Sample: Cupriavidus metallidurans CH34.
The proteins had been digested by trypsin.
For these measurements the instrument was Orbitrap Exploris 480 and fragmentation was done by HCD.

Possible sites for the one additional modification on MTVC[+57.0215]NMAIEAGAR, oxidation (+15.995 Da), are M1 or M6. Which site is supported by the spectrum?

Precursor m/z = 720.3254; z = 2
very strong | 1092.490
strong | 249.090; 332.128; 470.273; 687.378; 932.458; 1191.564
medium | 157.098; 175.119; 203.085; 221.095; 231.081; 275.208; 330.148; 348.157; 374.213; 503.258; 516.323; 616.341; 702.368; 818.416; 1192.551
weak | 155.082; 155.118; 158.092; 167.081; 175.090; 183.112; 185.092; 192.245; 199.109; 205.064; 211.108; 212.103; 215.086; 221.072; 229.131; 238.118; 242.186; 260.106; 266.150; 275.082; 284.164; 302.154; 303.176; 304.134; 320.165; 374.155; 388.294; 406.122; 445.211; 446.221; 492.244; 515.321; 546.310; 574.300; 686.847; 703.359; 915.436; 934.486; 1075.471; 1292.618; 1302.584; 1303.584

Ion(s) b2 at 249.090, y9 at 932.458 and y10 at 1092.490: match for M1, no match for M6. Result: site M1, M[+15.9949]TVC[+57.0215]NMAIEAGAR.

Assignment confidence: 99%
Peak labels: 158.092 = y1-NH3 | 175.090 = int MA-CO | 175.119 = y1 | 185.092 = b2-CH4SO | 203.085 = int MA | 221.095 = a2 | 229.131 = y2-NH3 | 231.081 = b2-H2O | 249.090 = b2 | 260.106 = int VC[+57.0215] | 275.082 = int C[+57.0215]N | 303.176 = y3 | 320.165 = a3 | 330.148 = b3-H2O | 348.157 = b3 | 374.213 = y4 | 406.122 = int C[+57.0215]NM | 445.211 = int MAIE | 503.258 = y5 | 616.341 = y6 | 687.378 = y7 | 818.416 = y8 | 915.436 = y9-NH3 | 932.458 = y9 | 1075.471 = y10-NH3 | 1092.490 = y10 | 1191.564 = y11 | 1292.618 = y12